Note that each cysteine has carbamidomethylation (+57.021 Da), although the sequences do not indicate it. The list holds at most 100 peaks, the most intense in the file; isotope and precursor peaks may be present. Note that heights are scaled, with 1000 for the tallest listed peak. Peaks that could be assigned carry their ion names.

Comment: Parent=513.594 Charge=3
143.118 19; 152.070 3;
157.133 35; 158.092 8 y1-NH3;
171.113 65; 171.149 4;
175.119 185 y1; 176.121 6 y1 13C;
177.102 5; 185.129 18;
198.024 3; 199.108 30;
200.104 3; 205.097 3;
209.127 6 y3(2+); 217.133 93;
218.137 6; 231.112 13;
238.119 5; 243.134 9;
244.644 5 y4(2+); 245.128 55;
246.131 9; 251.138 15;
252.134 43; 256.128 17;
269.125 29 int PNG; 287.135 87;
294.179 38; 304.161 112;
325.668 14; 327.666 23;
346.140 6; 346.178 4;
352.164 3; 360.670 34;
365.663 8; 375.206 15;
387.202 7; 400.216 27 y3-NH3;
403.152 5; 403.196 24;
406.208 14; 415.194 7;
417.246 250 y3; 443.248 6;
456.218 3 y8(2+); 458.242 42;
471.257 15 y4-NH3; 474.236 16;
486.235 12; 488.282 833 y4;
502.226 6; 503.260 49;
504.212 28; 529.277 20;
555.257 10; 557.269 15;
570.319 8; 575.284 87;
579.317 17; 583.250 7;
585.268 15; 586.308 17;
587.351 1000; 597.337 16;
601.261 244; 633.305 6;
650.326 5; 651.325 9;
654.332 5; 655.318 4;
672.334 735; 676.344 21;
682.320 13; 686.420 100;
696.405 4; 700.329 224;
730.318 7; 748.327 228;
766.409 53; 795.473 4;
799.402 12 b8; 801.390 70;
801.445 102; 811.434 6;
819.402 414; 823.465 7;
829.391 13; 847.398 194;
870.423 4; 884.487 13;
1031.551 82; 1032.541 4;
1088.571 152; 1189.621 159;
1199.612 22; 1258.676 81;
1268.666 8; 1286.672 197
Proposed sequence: VSTSRPNGDHAELR
Probability: 0.85
Formula: C62H103N23O23 | Calculated monoisotopic mass: 1537.7597 Da | Explained intensity: 20% | Cleavages seen: 5 of 13 | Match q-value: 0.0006 | Source protein: Spectrin beta chain (sma-1, G5EFW3)

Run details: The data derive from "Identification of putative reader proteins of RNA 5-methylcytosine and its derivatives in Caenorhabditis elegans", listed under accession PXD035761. The sample comes from Caenorhabditis elegans. Sample details: material: whole worm lysate, RNA bait pulldown; time: gravid adult; medium: NGM plates with E. coli HB101. Digestion protease: trypsin. What were the spectra measured on? Q Exactive. Note that fragments of known charge are reported as if singly charged.